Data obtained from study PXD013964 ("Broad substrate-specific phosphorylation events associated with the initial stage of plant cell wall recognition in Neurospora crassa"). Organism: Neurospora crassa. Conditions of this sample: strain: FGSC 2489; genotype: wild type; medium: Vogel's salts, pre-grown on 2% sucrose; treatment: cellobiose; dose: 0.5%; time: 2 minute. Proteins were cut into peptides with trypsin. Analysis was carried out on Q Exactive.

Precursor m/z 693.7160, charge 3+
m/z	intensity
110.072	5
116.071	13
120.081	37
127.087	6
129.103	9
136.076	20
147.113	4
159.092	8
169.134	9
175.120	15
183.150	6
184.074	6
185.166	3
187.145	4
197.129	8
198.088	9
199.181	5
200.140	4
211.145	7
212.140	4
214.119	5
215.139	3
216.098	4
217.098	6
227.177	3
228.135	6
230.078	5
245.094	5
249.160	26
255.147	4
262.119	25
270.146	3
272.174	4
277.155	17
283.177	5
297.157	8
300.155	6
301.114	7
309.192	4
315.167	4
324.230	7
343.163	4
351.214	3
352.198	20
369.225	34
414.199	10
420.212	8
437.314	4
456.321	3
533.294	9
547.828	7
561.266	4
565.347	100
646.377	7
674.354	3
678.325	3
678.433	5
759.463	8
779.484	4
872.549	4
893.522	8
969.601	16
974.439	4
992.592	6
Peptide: FNIDAINDAIVNTIPVPPR (confidence 99%)
Monoisotopic mass: 2078.1160 Da; Mass error: +4.9 ppm; Matched intensity: 65%; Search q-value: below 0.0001; Protein match: Eukaryotic translation initiation factor 2 subunit gamma (NCU02810, Q7SEK4); Position in protein: 272-290; Stretches of unproven order: F1-N2, I3-A5, D8-I10, P15-V16
Ion assignments:
  175.12 y1
  272.17 y2
  369.23 y3
  565.35 y5
  283.18 y5++
  678.43 y6
  779.48 y7
  893.52 y8
  992.59 y9
  646.38 y12++
  262.12 b2
  561.27 b5
  674.35 b6
  255.15 y2-NH3
  351.21 y3-H2O
  352.20 y3-NH3
  245.09 b2-NH3
  169.13 internal PV-CO
  183.15 internal IP-CO
  187.15 internal TI-CO
  197.13 internal PV
  198.09 internal NT-H2O
  200.14 internal NI-CO
  211.15 internal IP
  214.12 internal VN
  215.14 internal TI
  216.10 internal NT
  228.14 internal NI
  230.08 internal ND
  297.16 internal VNT-H2O
  300.16 internal IDA
  301.11 internal NDA
  315.17 internal VNT
  343.16 internal NID
  414.20 internal NIDA
  120.08 F immonium